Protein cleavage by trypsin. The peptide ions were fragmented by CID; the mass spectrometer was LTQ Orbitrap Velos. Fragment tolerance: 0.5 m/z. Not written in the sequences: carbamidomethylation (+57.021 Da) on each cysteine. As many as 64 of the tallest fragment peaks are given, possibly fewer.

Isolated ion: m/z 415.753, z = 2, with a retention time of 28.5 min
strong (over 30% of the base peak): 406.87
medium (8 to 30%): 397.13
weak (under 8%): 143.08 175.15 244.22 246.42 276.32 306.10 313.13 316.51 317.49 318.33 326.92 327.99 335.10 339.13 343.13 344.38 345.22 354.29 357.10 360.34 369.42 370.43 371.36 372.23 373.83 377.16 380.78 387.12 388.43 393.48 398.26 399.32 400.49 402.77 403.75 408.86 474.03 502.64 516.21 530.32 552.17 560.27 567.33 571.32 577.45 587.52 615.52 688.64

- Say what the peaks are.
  [(246.42, "y2"), (688.64, "y6"), (357.10, "b4"), (406.87, "prec-18^2")]

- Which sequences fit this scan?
  AATLIDVK
ID confidence: high, 85%
Other possibilities: something else, very low, 15%

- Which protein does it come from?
  Alkaline proteinase like (HYQ45_002349, A0A8I2ZYU6), residues 199 to 206 (other genes whose proteins hold it: 3).